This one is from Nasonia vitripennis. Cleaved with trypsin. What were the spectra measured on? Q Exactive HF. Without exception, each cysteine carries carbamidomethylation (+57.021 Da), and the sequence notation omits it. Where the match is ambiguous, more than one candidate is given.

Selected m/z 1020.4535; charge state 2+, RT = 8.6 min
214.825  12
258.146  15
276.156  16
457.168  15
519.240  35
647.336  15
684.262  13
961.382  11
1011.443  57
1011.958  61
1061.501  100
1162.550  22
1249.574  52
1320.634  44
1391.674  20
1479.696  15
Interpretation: EGSNSSSAASTPTSEKQDEK (90%)
PTMs: none
Elemental formula: C79H130N24O39
Calculated monoisotopic mass: 2038.8927 Da
Bonds covered: 8 of 19
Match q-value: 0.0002
Observed mass: 2038.892 Da
Residues whose order the peaks leave open: E1-S7, P12-E15, Q17-D18, E19-K20
Matched peaks:
y2-H2O	258.146
y2	276.156
b5-H2O	457.168
y4	519.240
y5	647.336
b11-H2O	961.382
prec-H2O²⁺	1011.443
prec-NH3²⁺	1011.958
y9	1061.501
y10	1162.550
y11	1249.574
y12	1320.634
y13	1391.674